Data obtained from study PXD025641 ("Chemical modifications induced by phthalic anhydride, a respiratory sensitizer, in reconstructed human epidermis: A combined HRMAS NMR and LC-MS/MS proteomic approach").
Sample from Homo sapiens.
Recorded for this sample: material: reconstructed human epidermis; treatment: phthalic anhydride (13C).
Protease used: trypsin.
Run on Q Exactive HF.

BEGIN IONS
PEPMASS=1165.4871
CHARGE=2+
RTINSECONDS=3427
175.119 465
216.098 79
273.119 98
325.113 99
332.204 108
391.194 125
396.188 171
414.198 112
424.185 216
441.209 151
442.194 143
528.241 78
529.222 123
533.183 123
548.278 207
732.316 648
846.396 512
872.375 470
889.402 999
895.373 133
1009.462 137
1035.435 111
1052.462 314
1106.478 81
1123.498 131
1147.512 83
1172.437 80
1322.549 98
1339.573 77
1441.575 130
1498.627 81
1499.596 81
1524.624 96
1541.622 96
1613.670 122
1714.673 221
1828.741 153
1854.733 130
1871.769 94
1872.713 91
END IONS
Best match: QGSSVSQDSDSEAYPEDSERR(cit)
P(correct): 0.45
Also possible: QGSSVSQDSDSEAYPEDSER(cit)R (0.45)
Source protein: Filaggrin (FLG, P20930)
Organism: Homo sapiens
Measured neutral mass: 2328.960 Da
Assigned peaks (top candidate): 332.204 [y2]; 548.278 [y4]; 889.402 [y7]; 1052.462 [y8]; 1123.498 [y9]; 1339.573 [y11]; 1541.622 [y13]; 273.119 [b3]; 1441.575 [b14]; 872.375 [y7-NH3]; 1035.435 [y8-NH3]; 1106.478 [y9-NH3]; 1322.549 [y11-NH3]; 1854.733 [y16-NH3]; 441.209 [b5-H2O]; 442.194 [b5-NH3]; 528.241 [b6-H2O]; 529.222 [b6-NH3]; 216.098 [internal SQ]